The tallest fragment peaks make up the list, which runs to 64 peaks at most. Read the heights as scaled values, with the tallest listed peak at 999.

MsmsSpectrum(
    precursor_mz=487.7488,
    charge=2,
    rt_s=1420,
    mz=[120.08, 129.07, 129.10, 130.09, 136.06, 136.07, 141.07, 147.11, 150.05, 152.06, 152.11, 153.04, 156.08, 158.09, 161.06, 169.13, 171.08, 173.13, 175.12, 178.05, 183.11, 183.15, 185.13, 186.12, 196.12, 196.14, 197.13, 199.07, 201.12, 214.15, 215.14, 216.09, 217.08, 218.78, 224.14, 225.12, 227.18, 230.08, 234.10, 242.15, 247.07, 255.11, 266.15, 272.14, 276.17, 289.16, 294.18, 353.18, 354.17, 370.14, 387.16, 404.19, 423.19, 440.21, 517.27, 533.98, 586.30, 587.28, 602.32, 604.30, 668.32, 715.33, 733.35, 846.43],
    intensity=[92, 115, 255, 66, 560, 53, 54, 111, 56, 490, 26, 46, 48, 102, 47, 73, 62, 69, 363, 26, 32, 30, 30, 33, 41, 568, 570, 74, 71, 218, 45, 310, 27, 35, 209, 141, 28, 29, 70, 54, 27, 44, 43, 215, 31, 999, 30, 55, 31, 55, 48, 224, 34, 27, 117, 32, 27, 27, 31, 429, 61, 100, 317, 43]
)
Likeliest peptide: QLESLDNR
Confidence: confident
Elemental formula: C39H67N13O16; Calculated mass: 973.4829 Da; Precursor mass error: +0.2 ppm; Intensity explained: 48%; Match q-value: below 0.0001; From protein: Outer membrane protein assembly factor BamD (bamD, B4EUX3); Species: Proteus mirabilis; Observed mass: 973.483 Da
Peak labels:
175.12  y(1)
289.16  y(2)
404.19  y(3)
517.27  y(4)
604.30  y(5)
733.35  y(6)
846.43  y(7)
242.15  b(2)
158.09  y(1)-17
272.14  y(2)-17
387.16  y(3)-17
586.30  y(5)-18
587.28  y(5)-17
224.14  b(2)-18
225.12  b(2)-17
353.18  b(3)-18
354.17  b(3)-17
440.21  b(4)-18
668.32  b(6)-18
214.15  a(2)
173.13  internal SL-28
183.11  internal SL-18
199.07  internal ES-18
201.12  internal SL
217.08  internal ES
230.08  internal DN

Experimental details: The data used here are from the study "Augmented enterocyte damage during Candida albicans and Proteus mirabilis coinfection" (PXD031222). The study's record names Candida albicans and Proteus mirabilis HI4320. The sample: strain: HI4320; medium: KBM cell culture medium; treatment: none (unconditioned medium); time: 5 h. Protein digestion was performed with trypsin. Measurements were performed with Q Exactive HF as the instrument.